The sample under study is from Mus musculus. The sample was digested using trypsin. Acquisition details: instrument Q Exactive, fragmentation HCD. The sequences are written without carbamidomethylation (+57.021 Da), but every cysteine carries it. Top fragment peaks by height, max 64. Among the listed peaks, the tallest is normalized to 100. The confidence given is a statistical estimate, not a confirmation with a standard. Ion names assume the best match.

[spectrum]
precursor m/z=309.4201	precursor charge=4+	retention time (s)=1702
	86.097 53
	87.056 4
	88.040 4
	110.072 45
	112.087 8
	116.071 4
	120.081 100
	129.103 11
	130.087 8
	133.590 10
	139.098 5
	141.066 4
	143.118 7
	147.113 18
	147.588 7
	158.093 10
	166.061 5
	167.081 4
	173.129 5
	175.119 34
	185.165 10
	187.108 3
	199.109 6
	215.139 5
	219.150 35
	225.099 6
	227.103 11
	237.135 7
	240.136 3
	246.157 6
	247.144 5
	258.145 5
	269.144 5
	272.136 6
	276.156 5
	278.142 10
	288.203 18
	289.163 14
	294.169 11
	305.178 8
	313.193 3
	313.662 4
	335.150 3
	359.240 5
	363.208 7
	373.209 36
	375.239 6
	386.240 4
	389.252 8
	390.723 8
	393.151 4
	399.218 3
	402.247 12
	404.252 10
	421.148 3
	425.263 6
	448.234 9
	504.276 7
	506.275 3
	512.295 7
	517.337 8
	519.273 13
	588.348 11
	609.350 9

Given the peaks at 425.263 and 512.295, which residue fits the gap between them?
Difference 87.032, in line with serine (S) (residue mass 87.032).

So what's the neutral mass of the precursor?
Take the m/z, subtract 1.00728, multiply what remains by 4, and you get 1233.651 Da.

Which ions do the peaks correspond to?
[(175.119, "y1"), (288.203, "y2"), (425.263, "y3"), (512.295, "y4"), (609.350, "y5"), (305.178, "y5^2"), (294.169, "b2"), (147.588, "b2^2"), (278.142, "b4^2"), (313.662, "b5^2"), (158.093, "y1-17"), (276.156, "b2-18"), (225.099, "int(SH)"), (86.097, "imm. L/I"), (87.056, "imm. N"), (110.072, "imm. H"), (112.087, "imm. R-17"), (120.081, "imm. F")]

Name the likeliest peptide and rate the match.
1) RHFNAPSHIR (confidence 0.99)

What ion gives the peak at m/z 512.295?
m/z 512.295 is identified as y4, representing the last 4 residues (SHIR), charge 1+.